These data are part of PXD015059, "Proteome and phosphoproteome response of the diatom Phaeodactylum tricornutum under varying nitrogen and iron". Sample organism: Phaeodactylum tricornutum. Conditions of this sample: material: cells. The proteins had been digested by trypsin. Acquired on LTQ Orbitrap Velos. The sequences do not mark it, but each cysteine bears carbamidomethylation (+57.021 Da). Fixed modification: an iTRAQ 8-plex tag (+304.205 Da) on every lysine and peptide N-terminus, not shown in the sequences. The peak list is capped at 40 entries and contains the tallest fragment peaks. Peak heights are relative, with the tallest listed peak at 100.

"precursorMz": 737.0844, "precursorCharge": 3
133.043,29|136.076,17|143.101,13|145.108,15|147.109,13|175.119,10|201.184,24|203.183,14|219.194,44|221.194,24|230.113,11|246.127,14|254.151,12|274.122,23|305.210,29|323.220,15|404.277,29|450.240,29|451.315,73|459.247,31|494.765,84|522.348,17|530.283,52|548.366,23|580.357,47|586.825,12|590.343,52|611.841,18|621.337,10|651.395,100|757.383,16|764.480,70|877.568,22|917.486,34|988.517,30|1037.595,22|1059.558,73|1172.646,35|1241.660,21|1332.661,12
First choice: VGEPTEAALCILAEK, very high, 99%
PTMs: only the fixed ones | Formula: C83[13C]14H165N23[15N]2O30S | Theoretical neutral mass: 2208.2285 Da | Error: +1.3 ppm | Explained intensity: 57% | Protein: Uncharacterized protein (PTTT1_LOCUS42174, A0A8J9SEG1) | Taxon: Phaeodactylum tricornutum | Order not shown by the fragments: G2-E3, P4-E6
Peaks accounted for: 451.315 is y1 +K, 580.357 is y2 +E, 651.395 is y3 +A, 764.480 is y4 +L, 877.568 is y5 +I, 1037.595 is y6 +C, 404.277 is b1 +V, 590.343 is b3 +GE, 917.486 is b6 +PTE, 988.517 is b7 +A, 1059.558 is b8 +A, 1172.646 is b9 +L, 1332.661 is b10 +C, 246.127 is int LC-CO, 274.122 is int LC, 133.043 is imm. C(cam), 305.210 is cleaved tag